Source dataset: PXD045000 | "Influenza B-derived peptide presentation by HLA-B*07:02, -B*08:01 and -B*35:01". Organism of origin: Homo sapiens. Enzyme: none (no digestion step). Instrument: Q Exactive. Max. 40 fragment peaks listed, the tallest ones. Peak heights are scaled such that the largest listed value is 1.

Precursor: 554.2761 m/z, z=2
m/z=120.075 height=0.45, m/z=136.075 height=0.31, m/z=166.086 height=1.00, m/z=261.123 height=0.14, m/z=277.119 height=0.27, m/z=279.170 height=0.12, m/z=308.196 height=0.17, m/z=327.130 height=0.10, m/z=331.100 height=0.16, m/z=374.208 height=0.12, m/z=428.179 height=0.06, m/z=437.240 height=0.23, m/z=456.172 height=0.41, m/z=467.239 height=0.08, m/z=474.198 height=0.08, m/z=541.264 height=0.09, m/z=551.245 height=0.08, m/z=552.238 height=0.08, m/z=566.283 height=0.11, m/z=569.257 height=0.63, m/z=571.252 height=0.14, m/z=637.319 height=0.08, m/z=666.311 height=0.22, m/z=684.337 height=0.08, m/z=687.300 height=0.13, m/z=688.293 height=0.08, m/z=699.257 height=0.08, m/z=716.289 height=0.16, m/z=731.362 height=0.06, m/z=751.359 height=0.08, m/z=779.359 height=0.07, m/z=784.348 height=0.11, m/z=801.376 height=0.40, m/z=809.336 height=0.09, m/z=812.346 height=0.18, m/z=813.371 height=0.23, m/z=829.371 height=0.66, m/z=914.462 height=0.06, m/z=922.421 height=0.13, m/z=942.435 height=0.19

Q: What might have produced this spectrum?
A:
- LPDNEPYIF (prob. 0.98)

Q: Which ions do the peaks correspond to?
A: 166.086 y1+ | 279.170 y2+ | 569.257 b5+ | 666.311 b6+ | 829.371 b7+ | 551.245 b5-H2O+ | 812.346 b7-NH3+ | 541.264 a5+ | 801.376 a7+ | 261.123 int(PY) | 327.130 int(PDN) | 374.208 int(PYI) | 456.172 int(PDNE) | 716.289 int(PDNEPY) | 136.075 Imm-Y

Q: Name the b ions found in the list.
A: b5, b6 and b7.